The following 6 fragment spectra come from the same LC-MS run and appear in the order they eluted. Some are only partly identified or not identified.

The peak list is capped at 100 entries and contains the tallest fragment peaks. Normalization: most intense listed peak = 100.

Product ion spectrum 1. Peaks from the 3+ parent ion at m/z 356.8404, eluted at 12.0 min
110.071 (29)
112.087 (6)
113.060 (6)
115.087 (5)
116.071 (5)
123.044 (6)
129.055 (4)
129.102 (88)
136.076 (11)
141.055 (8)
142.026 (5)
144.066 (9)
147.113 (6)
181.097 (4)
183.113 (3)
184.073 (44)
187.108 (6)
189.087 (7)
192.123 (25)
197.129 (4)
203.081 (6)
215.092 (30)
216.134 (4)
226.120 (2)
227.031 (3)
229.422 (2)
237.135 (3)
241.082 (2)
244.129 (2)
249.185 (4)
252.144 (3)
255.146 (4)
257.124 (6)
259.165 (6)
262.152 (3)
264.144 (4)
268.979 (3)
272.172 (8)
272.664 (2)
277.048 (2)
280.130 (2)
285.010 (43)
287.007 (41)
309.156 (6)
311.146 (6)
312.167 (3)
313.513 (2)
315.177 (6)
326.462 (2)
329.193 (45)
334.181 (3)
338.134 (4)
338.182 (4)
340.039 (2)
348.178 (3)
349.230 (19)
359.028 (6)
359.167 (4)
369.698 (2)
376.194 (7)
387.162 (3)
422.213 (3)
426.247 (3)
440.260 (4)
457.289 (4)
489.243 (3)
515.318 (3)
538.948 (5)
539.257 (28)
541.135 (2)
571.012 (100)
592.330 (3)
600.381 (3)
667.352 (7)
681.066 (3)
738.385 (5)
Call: DTNAKYNSR 0.90
Molecular formula: C43H69N15O17 | Order taken from the database: D1-N3, S8-R9
What each peak is: {"539.257": "y4", "136.076": "Imm-Y", "667.352": "y5", "376.194": "y3", "189.087": "a2", "112.087": "Imm-R-NH3", "738.385": "y6", "359.167": "y3-NH3", "334.181": "y5^2+", "262.152": "y2", "369.698": "y6^2+"}

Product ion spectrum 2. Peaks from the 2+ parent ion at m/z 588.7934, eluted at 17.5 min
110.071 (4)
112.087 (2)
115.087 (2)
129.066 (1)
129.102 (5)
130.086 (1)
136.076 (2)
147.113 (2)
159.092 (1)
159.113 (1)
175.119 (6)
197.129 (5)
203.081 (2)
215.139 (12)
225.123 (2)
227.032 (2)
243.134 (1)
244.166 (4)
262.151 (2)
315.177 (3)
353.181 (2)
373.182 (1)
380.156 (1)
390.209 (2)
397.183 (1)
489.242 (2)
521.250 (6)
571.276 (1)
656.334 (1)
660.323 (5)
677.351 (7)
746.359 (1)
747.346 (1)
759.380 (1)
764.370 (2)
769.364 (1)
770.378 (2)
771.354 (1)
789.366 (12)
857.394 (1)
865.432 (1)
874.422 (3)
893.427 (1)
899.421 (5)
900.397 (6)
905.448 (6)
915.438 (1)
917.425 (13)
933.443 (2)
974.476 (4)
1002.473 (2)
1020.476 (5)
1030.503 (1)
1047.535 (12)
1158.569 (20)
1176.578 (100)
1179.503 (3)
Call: ELQERMQSR 0.99
Molecular formula: C46H81N17O17S | Order taken from the database: Q3-E4
What each peak is: {"1176.578": "precursor", "917.425": "y7-NH3", "215.139": "a2", "789.366": "y6-NH3", "1047.535": "y8", "677.351": "y5", "175.119": "y1", "521.250": "y4", "660.323": "y5-NH3", "974.476": "a8", "262.151": "y2", "225.123": "b2-H2O", "1002.473": "b8", "353.181": "b3-H2O", "112.087": "Imm-R-NH3", "390.209": "y3", "1030.503": "y8-NH3", "373.182": "y3-NH3", "243.134": "b2", "915.438": "b7", "656.334": "b5", "769.364": "b6-H2O"}

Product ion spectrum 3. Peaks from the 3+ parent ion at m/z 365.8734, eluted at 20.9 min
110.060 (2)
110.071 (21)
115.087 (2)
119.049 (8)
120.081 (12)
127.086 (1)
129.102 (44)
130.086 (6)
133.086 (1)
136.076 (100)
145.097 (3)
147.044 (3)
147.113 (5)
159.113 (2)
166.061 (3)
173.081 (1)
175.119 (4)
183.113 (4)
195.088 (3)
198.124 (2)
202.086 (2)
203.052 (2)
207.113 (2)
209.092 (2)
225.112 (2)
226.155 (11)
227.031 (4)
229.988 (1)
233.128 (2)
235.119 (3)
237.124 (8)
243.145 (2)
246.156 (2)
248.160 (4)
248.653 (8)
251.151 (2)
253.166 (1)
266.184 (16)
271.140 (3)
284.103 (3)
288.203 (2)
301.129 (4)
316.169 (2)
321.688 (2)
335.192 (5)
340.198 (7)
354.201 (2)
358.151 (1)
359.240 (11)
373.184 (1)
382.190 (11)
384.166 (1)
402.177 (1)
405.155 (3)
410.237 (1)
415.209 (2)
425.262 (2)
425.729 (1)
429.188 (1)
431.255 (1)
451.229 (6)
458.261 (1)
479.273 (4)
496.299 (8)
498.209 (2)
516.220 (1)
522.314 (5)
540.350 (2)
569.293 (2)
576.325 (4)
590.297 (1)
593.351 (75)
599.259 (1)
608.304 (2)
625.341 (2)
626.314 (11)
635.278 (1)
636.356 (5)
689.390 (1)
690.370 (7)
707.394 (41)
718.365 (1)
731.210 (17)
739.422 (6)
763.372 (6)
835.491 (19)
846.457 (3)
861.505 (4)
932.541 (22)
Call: YPKNPHLRA 0.99
Molecular formula: C50H78N16O12 | Order taken from the database: R8-A9
What each peak is: {"136.076": "Imm-Y", "593.351": "y5", "707.394": "y6", "932.541": "y8", "110.071": "Imm-H", "835.491": "y7", "359.240": "y3", "226.155": "internal PK", "248.653": "y4^2+", "496.299": "y4", "690.370": "y6-NH3", "340.198": "internal PKN", "576.325": "y5-NH3", "479.273": "y4-NH3", "235.119": "internal PH", "246.156": "y2", "251.151": "internal HL", "243.145": "internal KN", "354.201": "y6^2+", "233.128": "a2", "458.261": "y8-NH3^2+", "425.729": "b7^2+"}
Likely co-fragmented peptide: ATYHGSFSTK/3 at m/z 366.85, with y1 147.113, y2 248.160, y3 335.192, y5 569.293, y6 626.314, y7 763.372

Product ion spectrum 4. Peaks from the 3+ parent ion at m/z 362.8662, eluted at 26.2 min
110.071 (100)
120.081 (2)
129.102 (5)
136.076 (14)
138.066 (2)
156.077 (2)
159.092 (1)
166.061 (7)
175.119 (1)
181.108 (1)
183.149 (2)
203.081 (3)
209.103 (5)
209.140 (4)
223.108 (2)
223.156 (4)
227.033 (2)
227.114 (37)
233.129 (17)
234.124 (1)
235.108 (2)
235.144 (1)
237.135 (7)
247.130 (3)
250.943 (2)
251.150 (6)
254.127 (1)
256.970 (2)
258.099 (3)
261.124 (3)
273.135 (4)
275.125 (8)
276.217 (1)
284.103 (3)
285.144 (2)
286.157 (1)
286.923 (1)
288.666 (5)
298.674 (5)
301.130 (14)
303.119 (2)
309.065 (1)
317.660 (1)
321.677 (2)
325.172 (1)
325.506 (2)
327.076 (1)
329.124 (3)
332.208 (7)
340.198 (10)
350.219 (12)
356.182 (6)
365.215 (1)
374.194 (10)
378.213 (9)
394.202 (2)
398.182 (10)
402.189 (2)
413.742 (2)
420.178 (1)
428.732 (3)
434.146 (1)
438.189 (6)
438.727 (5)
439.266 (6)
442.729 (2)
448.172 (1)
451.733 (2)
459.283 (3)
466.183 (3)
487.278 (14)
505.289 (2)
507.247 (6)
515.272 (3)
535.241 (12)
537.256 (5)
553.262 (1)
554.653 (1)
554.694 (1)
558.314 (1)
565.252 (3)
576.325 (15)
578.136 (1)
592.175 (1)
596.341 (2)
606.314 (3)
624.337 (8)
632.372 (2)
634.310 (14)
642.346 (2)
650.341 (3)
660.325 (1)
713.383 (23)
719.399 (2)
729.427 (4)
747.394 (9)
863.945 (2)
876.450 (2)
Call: LPYHHVIHA 0.99
Molecular formula: C52H75N15O11 | Order taken from the database: H8-A9
What each peak is: {"110.071": "Imm-H", "227.114": "y2", "713.383": "y6", "233.129": "internal PY-CO", "576.325": "y5", "487.278": "internal HHVI", "301.130": "internal YH", "634.310": "internal PYHHV", "136.076": "Imm-Y", "350.219": "internal HVI", "535.241": "internal PYHH", "398.182": "internal PYH", "374.194": "internal HHV", "340.198": "y3", "747.394": "b6", "275.125": "internal HH", "237.135": "internal HV", "438.189": "internal YHH", "251.150": "internal IH", "439.266": "y4", "209.103": "y2-H2O", "438.727": "y7^2+", "288.666": "y5^2+", "537.256": "internal YHHV", "273.135": "internal YH-CO", "209.140": "internal HV-CO", "223.156": "internal IH-CO", "261.124": "internal PY", "247.130": "b4-H2O^2+", "876.450": "y7", "183.149": "a2", "719.399": "a6", "325.172": "y8^3+"}

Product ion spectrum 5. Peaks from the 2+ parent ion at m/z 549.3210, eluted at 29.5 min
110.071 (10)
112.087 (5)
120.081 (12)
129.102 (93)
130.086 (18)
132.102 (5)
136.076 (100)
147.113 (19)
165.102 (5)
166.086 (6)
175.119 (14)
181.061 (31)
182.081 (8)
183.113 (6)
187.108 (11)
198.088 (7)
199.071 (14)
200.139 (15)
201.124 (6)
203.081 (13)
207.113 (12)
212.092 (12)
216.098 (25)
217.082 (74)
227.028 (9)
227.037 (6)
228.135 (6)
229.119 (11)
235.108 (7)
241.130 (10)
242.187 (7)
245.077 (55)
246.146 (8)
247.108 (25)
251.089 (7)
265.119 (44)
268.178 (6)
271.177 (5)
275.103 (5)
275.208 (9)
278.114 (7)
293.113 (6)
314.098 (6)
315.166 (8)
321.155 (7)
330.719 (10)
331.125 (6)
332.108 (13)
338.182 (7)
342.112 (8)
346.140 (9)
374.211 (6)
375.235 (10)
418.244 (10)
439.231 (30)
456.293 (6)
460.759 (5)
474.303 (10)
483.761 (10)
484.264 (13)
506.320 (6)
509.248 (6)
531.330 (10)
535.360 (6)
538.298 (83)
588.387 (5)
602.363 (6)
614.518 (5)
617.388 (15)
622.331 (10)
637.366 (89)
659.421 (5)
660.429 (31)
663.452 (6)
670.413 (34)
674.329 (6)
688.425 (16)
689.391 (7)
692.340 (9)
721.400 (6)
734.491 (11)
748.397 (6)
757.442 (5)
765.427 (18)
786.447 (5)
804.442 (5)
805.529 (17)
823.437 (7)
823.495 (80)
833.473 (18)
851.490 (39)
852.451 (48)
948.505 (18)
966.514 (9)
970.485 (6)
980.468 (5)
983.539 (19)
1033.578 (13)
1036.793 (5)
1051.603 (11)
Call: EYAAKFLKK 0.75 or EYAAKFIKK 0.25
These differ only by I and L, which have the same mass.
What each peak is for the leading candidate: {"136.076": "Imm-Y", "129.102": "y1-H2O", "265.119": "a2", "147.113": "y1", "130.086": "y1-NH3", "805.529": "y7", "120.081": "Imm-F", "734.491": "y6", "275.208": "y2", "346.140": "b3-H2O", "692.340": "b6-H2O", "823.437": "b7", "535.360": "y4", "293.113": "b2", "663.452": "y5", "275.103": "b2-H2O"}
Likely co-fragmented peptide: DESQVVTRY/2 at m/z 548.77, with y1 182.081, b2 245.077, b3 332.108, y2 338.182, y3 439.231, y4 538.298, y5 637.366, y6 765.427, y7 852.451

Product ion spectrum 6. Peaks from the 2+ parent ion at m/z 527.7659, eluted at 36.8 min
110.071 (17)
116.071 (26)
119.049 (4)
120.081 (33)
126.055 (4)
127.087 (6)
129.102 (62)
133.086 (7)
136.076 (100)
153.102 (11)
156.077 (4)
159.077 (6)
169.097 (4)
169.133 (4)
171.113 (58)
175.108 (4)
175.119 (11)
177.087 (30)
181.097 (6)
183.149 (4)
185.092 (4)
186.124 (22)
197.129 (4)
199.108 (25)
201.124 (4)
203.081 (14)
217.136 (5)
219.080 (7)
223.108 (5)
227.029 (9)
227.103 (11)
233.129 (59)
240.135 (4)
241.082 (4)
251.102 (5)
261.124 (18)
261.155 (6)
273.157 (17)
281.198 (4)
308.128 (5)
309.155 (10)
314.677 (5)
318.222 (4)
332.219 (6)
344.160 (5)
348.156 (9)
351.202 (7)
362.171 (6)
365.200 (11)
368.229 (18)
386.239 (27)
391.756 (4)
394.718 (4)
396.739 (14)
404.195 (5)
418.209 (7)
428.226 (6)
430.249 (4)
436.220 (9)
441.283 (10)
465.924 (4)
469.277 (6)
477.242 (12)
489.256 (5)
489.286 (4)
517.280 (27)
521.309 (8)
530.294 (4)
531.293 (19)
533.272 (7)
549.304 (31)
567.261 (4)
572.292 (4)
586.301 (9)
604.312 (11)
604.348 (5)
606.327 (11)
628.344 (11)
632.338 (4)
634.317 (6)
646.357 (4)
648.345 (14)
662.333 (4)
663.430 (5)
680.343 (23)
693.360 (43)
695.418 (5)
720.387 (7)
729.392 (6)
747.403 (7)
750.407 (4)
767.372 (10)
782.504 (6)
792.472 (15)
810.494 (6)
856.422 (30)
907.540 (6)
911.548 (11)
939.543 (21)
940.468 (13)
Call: TPYSGKLMSA 0.99
Molecular formula: C46H75N11O15S | Order taken from the database: S9-A10
What each peak is: {"136.076": "Imm-Y", "171.113": "a2", "693.360": "y7", "549.304": "y5", "177.087": "y2", "856.422": "y8", "386.239": "internal SGKL", "199.108": "b2", "531.293": "y5-H2O", "273.157": "internal SGK", "477.242": "y9^2+", "365.200": "b7-H2O^2+", "606.327": "y6", "348.156": "internal PYS", "436.220": "internal YSGK", "533.272": "internal PYSGK", "747.403": "b7", "159.077": "y2-H2O", "181.097": "b2-H2O", "729.392": "b7-H2O", "362.171": "b3", "634.317": "b6", "344.160": "b3-H2O", "308.128": "y3", "430.249": "internal GKLM", "646.357": "internal PYSGKL"}

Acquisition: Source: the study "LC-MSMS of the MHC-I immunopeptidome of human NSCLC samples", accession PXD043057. Species of origin: Homo sapiens. Recorded for this sample: material: lung tumor tissue; clinical group: non-small cell lung carcinoma; extract: MHC class I immunoprecipitation (W6/32), eluted peptides. Which protease was used? None; the peptides were measured undigested. MS/MS acquired on orbitrap.